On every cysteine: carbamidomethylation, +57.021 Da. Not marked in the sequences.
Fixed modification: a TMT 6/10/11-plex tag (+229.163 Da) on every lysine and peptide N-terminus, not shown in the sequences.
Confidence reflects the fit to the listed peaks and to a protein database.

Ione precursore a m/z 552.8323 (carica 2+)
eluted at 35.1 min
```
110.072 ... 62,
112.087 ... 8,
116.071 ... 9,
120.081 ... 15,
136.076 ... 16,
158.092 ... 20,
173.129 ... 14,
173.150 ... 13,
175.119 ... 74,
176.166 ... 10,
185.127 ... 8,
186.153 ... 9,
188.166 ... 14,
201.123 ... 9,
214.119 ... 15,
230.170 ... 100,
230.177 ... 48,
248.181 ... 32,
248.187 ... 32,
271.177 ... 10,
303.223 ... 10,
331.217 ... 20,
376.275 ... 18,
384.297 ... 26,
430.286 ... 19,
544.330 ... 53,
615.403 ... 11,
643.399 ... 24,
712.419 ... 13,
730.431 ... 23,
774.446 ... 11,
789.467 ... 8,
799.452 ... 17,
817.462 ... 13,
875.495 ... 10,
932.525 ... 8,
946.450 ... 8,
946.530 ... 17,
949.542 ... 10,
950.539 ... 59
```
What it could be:
- TVNVSSIR [99%]
Modifications: only the fixed ones
Chemical formula: C44[13C]4H86N13[15N]O15
Calculated monoisotopic mass: 1103.6502 Da
Error: -0.1 ppm
Matched intensity: 48%
Bond coverage: 7 of 7
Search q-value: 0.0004
Source protein: Centromere protein I (CENPI, Q92674)
Observed mass: 1103.650 Da
Peak identities:
112.087 immonium R-NH3
158.092 y1-NH3
175.119 y1
230.170 tag ion
271.177 y2-NH3
303.223 a1
331.217 b1
430.286 b2
544.330 b3
615.403 a4
643.399 b4
712.419 b5-H2O
730.431 b5
774.446 y7
789.467 a6
799.452 b6-H2O
817.462 b6

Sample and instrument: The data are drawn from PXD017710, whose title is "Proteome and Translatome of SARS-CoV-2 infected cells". Derived from Homo sapiens. Conditions of this sample: run type: fraction series; material: cells; fraction: 5. The proteins had been digested by trypsin. Data were collected with HCD fragmentation on Q Exactive HF.